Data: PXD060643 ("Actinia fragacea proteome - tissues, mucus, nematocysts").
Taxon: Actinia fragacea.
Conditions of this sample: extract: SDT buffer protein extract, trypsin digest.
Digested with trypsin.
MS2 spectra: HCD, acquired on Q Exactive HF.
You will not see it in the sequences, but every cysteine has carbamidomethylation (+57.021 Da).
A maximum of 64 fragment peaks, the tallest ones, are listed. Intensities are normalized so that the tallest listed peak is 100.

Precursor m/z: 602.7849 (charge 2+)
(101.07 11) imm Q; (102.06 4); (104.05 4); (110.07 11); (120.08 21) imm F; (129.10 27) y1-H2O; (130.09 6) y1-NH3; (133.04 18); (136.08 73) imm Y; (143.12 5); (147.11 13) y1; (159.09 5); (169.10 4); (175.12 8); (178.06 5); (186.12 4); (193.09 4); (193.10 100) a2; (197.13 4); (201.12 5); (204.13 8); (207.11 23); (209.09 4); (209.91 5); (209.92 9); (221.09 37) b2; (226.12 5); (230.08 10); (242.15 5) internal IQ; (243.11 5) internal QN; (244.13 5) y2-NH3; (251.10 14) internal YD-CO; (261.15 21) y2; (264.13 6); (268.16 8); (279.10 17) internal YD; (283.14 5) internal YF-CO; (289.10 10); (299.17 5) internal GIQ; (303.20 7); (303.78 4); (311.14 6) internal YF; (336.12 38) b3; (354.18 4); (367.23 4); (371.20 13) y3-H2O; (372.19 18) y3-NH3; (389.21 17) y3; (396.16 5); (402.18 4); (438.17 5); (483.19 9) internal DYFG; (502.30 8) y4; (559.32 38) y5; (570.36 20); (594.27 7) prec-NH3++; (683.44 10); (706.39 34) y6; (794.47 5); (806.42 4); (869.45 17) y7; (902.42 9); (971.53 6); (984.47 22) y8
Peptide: GYDYFGIQNK - 99%
Error: -0.7 ppm
Share of listed intensity explained: 69%
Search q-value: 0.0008
Observed mass: 1203.555 Da
Specificity: one end was not made by the enzyme
Stretches of unproven order: G1-Y2